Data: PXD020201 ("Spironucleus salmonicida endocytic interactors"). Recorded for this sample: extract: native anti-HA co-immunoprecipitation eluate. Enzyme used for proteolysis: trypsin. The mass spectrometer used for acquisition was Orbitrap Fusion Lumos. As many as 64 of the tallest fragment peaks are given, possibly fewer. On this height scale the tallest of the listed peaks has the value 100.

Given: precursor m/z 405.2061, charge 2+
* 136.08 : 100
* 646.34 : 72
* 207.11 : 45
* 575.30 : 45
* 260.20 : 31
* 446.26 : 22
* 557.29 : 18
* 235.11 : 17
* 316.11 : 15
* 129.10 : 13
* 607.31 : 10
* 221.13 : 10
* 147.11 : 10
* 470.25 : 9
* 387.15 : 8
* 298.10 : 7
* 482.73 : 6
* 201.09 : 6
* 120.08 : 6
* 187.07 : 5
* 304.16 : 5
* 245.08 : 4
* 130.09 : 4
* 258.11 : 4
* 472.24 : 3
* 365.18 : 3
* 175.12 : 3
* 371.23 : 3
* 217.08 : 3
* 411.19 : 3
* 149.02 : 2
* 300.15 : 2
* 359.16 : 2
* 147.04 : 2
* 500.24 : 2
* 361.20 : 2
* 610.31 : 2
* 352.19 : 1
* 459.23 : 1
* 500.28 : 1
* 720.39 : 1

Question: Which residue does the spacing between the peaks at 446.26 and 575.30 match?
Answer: Subtraction gives 129.04, which matches the residue mass of glutamate (E) (129.04).

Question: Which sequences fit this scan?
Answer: YAEGELK (99%)

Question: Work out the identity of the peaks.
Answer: y(1)-H2O+ (129.10), y(1)-NH3+ (130.09), immonium Y (136.08), y(1)+ (147.11), EG internal (187.07), AE internal (201.09), a(2)+ (207.11), b(2)+ (235.11), AEG internal (258.11), y(2)+ (260.20), EGE-H2O internal (298.10), GEL internal (300.15), EGE internal (316.11), y(3)-H2O+ (371.23), AEGE internal (387.15), y(4)+ (446.26), y(5)-H2O+ (557.29), y(5)+ (575.30), y(6)+ (646.34)

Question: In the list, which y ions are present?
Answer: y1, y2, y4, y5 and y6.